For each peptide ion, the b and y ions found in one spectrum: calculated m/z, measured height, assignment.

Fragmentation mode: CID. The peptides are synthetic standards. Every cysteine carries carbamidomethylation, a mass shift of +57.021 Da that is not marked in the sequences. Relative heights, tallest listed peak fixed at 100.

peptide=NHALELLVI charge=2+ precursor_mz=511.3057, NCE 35
[231.170, 5] [y2]
[252.109, 1] [b2]
[283.140, 1] [b5^2+]
[323.146, 1] [b3]
[339.682, 1] [b6^2+]
[344.254, 1] [y3]
[396.224, 14] [b7^2+]
[436.230, 1] [b4]
[445.758, 100] [b8^2+]
[454.284, 1] [y8^2+]
[457.338, 1] [y4]
[565.273, 1] [b5]
[586.381, 1] [y5]
[678.357, 2] [b6]
[770.502, 1] [y7]
[791.441, 19] [b7]
[890.509, 8] [b8]
[907.561, 1] [y8]

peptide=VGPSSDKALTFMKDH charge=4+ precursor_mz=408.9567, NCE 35
[133.738, 1] [y3^3+]
[136.055, 1] [y2^2+]
[156.077, 1] [y1]
[157.097, 4] [b2]
[200.103, 1] [y3^2+]
[226.441, 1] [y5^3+]
[254.150, 1] [b3]
[260.123, 1] [y6^3+]
[265.623, 1] [y4^2+]
[271.104, 1] [y2]
[321.497, 1] [y8^3+]
[336.172, 1] [b7^2+]
[339.157, 1] [y5^2+]
[341.182, 1] [b4]
[364.195, 3] [y9^3+]
[371.690, 1] [b8^2+]
[389.681, 3] [y6^2+]
[399.199, 1] [y3]
[402.538, 3] [y10^3+]
[428.214, 1] [b5]
[428.232, 1] [b9^2+]
[431.548, 1] [y11^3+]
[446.223, 1] [y7^2+]
[460.559, 2] [y12^3+]
[478.756, 1] [b10^2+]
[481.742, 2] [y8^2+]
[492.910, 100] [y13^3+]
[493.250, 100] [b14^3+]
[511.917, 96] [y14^3+]
[530.239, 1] [y4]
[543.241, 1] [b6]
[545.789, 1] [y9^2+]
[552.290, 1] [b11^2+]
[603.303, 1] [y10^2+]
[646.819, 1] [y11^2+]
[671.336, 1] [b7]
[677.308, 1] [y5]
[690.335, 2] [y12^2+]
[738.861, 1] [y13^2+]
[739.371, 1] [b14^2+]
[778.355, 1] [y6]
[855.457, 1] [b9]
[956.505, 1] [b10]
[1103.573, 1] [b11]

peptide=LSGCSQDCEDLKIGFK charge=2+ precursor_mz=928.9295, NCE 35
[294.181, 5] [y2]
[351.203, 40] [y3]
[418.175, 6] [b4]
[464.287, 39] [y4]
[475.271, 2] [y8^2+]
[505.208, 4] [b5]
[555.287, 2] [y9^2+]
[592.382, 23] [y5]
[633.266, 12] [b6]
[676.829, 5] [y11^2+]
[705.466, 69] [y6]
[720.345, 10] [y12^2+]
[748.293, 30] [b7]
[753.832, 8] [b13^2+]
[782.343, 17] [b14^2+]
[800.361, 30] [y13^2+]
[820.493, 32] [y7]
[828.871, 100] [y14^2+]
[855.877, 23] [b15^2+]
[872.387, 62] [y15^2+]
[908.324, 8] [b8]
[949.535, 13] [y8]
[1037.366, 7] [b9]
[1109.566, 82] [y9]
[1152.393, 48] [b10]
[1224.593, 54] [y10]
[1265.477, 21] [b11]
[1352.651, 15] [y11]
[1393.572, 24] [b12]
[1439.683, 22] [y12]
[1506.656, 54] [b13]
[1563.678, 7] [b14]
[1599.714, 1] [y13]
[1656.736, 2] [y14]
[1710.746, 6] [b15]

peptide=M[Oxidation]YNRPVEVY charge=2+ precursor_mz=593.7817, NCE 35
[182.081, 3] [y1]
[281.150, 7] [y2]
[311.106, 1] [b2]
[339.655, 1] [b5^2+]
[389.189, 1] [b6^2+]
[410.192, 1] [y3]
[425.149, 1] [b3]
[438.732, 1] [y7^2+]
[453.711, 17] [b7^2+]
[503.245, 100] [b8^2+]
[509.261, 1] [y4]
[520.264, 1] [y8^2+]
[581.250, 4] [b4]
[606.313, 2] [y5]
[678.303, 1] [b5]
[762.414, 1] [y6]
[777.371, 7] [b6]
[876.457, 1] [y7]
[906.414, 20] [b7]
[1005.482, 10] [b8]
[1039.521, 1] [y8]